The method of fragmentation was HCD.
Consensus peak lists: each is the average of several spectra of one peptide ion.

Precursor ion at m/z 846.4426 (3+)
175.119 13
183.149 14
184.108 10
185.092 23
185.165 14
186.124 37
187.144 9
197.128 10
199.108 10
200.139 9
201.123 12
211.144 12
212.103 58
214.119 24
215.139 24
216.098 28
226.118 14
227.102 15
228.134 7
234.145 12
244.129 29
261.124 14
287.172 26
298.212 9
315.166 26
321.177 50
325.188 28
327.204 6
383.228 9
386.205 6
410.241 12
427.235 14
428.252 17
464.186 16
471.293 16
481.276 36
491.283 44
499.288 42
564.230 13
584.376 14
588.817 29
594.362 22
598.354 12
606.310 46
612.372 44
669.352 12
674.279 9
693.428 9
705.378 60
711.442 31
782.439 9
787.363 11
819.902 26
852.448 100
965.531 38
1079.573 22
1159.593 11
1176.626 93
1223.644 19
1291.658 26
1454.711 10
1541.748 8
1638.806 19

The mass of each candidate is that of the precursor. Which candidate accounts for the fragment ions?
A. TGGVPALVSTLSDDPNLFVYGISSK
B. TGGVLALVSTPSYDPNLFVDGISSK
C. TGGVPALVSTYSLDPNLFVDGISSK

Option B: TGGVLALVSTPSYDPNLFVDGISSK.

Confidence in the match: near certain
Peak identities:
PN-CO internal: 184.11
PS internal: 185.09
TP internal: 199.11
NL-CO internal: 200.14
IS internal: 201.12
PN internal: 212.10
GGV internal: 214.12
b3: 216.10
NL internal: 228.13
y2: 234.15
a4: 287.17
LAL internal: 298.21
b4: 315.17
y3: 321.18
PNL internal: 325.19
GGVL internal: 327.20
b5-H2O: 410.24
b5: 428.25
a6: 471.29
b6-H2O: 481.28
y5: 491.28
b6: 499.29
a7: 584.38
y11(2+): 588.82
b7-H2O: 594.36
y6: 606.31
b7: 612.37
PSYDPN internal: 674.28
b8-H2O: 693.43
y7: 705.38
b8: 711.44
y15(2+): 819.90
y8: 852.45
y9: 965.53
y10: 1079.57
y11-NH3: 1159.59
y11: 1176.63
y12: 1291.66
y13: 1454.71
y14: 1541.75
y15: 1638.81